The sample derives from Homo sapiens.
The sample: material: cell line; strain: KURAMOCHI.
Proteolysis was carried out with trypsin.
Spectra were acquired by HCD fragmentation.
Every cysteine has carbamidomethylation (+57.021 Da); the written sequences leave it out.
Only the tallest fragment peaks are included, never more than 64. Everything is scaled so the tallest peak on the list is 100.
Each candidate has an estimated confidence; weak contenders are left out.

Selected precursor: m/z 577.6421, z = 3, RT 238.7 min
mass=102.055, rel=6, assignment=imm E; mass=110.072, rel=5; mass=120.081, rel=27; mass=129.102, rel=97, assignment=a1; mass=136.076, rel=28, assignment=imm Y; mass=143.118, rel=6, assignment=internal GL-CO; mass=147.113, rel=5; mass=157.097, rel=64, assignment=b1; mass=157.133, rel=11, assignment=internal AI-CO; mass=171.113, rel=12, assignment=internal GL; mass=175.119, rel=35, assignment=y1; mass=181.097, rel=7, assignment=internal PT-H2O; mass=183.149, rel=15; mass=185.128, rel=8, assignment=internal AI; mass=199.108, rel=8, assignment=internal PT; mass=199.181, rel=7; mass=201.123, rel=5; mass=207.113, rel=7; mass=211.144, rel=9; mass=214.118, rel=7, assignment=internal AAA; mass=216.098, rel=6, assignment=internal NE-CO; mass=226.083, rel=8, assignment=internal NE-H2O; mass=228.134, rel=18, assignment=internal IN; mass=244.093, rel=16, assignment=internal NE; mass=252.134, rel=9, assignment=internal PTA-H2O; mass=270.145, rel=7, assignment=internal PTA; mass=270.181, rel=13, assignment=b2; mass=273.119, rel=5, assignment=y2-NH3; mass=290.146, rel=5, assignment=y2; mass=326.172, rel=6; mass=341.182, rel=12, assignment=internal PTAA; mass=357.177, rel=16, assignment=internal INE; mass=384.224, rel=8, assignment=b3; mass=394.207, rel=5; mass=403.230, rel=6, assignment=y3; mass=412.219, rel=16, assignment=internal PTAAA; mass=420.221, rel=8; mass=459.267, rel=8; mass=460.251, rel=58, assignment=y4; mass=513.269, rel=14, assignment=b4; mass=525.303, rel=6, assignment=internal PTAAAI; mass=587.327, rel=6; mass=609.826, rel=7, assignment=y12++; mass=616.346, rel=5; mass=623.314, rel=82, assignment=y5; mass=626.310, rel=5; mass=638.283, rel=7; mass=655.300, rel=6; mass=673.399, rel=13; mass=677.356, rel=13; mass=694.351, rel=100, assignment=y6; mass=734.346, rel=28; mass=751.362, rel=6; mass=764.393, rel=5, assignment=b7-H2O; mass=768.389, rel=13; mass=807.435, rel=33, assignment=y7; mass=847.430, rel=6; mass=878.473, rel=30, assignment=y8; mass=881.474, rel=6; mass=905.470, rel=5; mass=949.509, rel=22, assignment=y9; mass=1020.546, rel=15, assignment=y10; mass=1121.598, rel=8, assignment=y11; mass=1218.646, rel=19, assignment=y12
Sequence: [+43.0058]-IINEPTAAAIAYGLDR
P(correct): 99%
Mods: carbamylation on the N-terminus | Calculated mass: 1729.8999 Da | Bond coverage: 15 of 15 | Precursor neutral mass: 1729.904 Da | Order taken from the database: none